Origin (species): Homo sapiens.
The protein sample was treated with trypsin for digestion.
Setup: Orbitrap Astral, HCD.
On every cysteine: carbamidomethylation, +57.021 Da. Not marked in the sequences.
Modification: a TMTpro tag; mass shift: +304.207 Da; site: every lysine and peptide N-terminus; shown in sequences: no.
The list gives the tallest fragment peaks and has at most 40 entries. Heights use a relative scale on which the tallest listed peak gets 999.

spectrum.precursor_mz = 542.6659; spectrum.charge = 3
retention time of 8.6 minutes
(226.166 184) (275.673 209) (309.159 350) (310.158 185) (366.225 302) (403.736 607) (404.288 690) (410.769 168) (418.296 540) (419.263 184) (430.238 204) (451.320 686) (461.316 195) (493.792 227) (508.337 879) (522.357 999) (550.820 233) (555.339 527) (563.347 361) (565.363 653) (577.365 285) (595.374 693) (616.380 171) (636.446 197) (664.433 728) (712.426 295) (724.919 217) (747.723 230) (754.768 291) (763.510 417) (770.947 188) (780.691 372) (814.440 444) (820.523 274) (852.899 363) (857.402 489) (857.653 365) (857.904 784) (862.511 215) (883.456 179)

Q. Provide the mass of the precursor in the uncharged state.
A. Result 1624.976 Da; calc: (m/z − 1.00728) × 3.

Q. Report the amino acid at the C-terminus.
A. K, lysine.

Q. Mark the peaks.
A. 226.166 is y1(2+), 403.736 is y4(2+), 410.769 is b4(2+), 418.296 is b1, 451.320 is y1, 565.363 is b2, 636.446 is a3, 664.433 is b3, 820.523 is b4

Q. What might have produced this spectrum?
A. LFVREPEK (confidence 90%)